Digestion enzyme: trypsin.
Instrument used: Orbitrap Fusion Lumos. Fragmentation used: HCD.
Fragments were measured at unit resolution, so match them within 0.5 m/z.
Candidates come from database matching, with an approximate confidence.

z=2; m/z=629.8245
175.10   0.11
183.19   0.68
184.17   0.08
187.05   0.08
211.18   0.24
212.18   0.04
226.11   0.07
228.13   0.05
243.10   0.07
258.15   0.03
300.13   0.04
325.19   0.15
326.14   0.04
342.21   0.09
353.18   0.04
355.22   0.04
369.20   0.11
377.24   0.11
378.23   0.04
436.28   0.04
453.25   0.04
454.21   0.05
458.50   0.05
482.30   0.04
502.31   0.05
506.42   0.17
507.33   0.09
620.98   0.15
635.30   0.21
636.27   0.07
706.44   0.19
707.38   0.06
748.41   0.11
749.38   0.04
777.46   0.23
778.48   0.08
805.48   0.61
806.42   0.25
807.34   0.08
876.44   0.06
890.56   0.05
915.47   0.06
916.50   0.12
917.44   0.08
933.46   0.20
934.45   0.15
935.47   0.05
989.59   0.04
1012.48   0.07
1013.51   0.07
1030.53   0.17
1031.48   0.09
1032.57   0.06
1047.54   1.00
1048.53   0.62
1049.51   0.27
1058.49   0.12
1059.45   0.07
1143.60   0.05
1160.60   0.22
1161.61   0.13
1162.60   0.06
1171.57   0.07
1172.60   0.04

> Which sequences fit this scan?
{"[Gln->pyro-Glu]-QAGEIAGFVVER": 0.95}

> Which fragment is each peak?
{"175.10": "y1", "502.31": "y4", "706.44": "y6", "777.46": "y7", "890.56": "y8", "183.19": "b2", "369.20": "b4", "482.30": "b5", "454.21": "a5", "620.98": "precursor-18^2+", "707.38": "y6 isotope", "778.48": "y7 isotope"}

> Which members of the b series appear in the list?
b2, b4 and b5.

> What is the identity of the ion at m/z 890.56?
m/z: 890.56 | Ion: y8 | Description: the last 8 residues (IAGFVVER), charge 1+